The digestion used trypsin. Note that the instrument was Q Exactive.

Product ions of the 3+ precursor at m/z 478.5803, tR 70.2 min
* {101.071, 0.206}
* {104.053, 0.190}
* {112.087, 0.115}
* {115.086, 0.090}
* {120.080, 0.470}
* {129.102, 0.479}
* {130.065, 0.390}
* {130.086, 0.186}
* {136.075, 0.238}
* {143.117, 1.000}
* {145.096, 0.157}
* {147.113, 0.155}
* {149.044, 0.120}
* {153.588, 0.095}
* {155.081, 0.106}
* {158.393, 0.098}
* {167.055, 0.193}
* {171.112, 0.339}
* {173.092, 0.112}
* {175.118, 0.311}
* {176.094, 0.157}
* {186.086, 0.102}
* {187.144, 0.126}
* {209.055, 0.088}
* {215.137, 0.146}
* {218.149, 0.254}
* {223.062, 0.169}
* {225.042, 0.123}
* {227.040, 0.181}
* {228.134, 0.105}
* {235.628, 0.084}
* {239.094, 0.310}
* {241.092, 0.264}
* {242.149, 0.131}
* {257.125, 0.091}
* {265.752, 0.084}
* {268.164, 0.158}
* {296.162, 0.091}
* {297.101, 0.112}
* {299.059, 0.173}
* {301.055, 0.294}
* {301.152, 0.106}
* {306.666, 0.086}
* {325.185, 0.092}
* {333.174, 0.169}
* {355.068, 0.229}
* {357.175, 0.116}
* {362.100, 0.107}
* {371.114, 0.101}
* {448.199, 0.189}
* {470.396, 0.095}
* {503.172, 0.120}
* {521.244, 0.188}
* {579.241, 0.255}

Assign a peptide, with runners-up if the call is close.
GLATITAQVMDDAK, almost certain, 99%

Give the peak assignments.
a2 at 143.117, y1-H2O at 129.102, b2 at 171.112, y5 at 579.241, y2 at 218.149, imm. Q at 101.071, imm. M at 104.053, y4 at 448.199, y1-NH3 at 130.086, y3 at 333.174, y1 at 147.113, b3 at 242.149, MDD internal at 362.100, TAQ internal at 301.152, b4-H2O at 325.185

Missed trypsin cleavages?
No missed cleavages.

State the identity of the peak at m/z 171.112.
Peak m/z 171.112 -> b2: the first 2 residues (GL), charge 1+.

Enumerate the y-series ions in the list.
y1, y2, y3, y4 and y5.